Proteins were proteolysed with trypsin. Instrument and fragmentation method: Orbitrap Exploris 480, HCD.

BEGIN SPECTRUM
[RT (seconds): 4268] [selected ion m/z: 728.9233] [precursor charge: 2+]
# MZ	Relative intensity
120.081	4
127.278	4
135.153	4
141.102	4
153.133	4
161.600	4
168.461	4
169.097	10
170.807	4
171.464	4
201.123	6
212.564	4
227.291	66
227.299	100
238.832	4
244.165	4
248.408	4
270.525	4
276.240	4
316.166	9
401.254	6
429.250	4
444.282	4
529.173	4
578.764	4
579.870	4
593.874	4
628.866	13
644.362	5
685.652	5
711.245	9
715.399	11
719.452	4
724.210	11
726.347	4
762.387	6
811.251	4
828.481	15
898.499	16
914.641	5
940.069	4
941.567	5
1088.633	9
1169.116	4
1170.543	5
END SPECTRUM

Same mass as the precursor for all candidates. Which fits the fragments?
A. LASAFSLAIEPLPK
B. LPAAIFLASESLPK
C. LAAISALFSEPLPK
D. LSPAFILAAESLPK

D

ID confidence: very strong, 99%
Fragment annotation:
m/z 828.48: y8
m/z 628.87: y12²⁺
m/z 715.40: y7
m/z 1088.63: y10
m/z 201.12: b2
m/z 941.57: y9
m/z 644.36: y6
m/z 444.28: y4
m/z 244.17: y2
m/z 120.08: imm. F